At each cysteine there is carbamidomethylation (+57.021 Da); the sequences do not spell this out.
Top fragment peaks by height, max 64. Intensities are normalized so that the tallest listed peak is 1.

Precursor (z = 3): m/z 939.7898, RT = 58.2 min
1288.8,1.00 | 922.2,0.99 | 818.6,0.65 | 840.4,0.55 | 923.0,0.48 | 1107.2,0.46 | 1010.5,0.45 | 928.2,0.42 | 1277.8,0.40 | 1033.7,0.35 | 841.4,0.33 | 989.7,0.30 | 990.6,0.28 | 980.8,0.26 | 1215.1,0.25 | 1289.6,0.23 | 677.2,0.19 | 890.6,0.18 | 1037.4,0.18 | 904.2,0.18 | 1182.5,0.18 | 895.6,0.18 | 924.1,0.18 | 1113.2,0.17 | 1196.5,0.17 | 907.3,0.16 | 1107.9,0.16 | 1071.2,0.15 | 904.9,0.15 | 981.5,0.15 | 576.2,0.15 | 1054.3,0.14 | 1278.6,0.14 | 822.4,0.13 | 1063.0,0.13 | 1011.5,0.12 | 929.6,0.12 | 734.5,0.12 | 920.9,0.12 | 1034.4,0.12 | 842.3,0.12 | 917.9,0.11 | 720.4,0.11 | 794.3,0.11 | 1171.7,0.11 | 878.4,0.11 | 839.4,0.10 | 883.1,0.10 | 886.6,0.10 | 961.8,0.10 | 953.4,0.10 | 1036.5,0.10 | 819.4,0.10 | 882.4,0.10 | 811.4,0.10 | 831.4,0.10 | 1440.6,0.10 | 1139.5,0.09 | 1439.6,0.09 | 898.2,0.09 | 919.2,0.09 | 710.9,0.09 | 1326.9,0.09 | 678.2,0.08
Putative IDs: {"QIFSEFSGGTKPVNEGEGLYTGTGDVK": "almost certain"}
Modifications: none | Theoretical neutral mass: 2816.3505 Da | Mass error: -1.0 ppm | Precursor neutral mass: 2816.348 Da | Stretches of unproven order: Q1-I2, G9-T10, P12-V13, N14-E15, G18-L19, G22-K27
Fragment ions: y(6) at 576.2 | y(7) at 677.2 | y(7) isotope at 678.2 | y(14) 2+ at 720.4 | b(15) 2+ at 811.4 | y(16) 2+ at 818.6 | b(7) at 839.4 | y(8) at 840.4 | y(8) isotope at 841.4 | b(8)-H2O at 878.4 | y(17) 2+ at 882.4 | b(17) 2+ at 904.9 | b(9) or y(9) at 953.4 | y(19) 2+ at 961.8 | b(19) 2+ or y(20) 2+ at 989.7 | y(10) at 1010.5 | y(10) isotope at 1011.5 | y(21) 2+ at 1033.7 | b(10)-NH3 at 1037.4 | b(20) 2+ at 1071.2 | y(22) 2+ at 1107.2 | y(11) at 1139.5 | y(23) 2+ at 1171.7 | b(11) at 1182.5 | y(12) at 1196.5 | y(24) 2+ at 1215.1 | b(25)-H2O 2+ at 1277.8 | y(25) 2+ at 1288.8 | y(14) at 1439.6 | y(14) isotope at 1440.6

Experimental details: Digestion enzyme: trypsin. The method of fragmentation was CID. Fragment masses are of low resolution, good to about 0.5 m/z.